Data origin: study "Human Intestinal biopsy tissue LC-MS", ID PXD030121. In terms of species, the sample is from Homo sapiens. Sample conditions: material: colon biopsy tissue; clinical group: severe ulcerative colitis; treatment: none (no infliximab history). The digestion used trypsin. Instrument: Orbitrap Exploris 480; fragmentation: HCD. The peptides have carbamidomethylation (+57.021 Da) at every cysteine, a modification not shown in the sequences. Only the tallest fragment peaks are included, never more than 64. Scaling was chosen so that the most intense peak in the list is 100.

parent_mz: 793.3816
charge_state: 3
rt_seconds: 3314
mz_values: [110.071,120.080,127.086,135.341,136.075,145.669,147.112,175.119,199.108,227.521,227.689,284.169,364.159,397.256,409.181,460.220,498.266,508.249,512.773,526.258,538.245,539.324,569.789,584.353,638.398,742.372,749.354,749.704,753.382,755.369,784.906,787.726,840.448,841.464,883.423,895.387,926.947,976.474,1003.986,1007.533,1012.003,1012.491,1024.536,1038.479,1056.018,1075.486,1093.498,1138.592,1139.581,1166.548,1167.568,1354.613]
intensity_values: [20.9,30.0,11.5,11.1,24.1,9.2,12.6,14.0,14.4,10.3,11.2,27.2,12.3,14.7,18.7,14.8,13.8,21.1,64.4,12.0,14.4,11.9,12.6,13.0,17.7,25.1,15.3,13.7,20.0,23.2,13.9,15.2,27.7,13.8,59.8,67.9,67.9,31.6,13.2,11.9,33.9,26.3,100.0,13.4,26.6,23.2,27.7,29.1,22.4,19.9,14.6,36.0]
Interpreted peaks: no ion series assigned
Putative peptide: no peptide assigned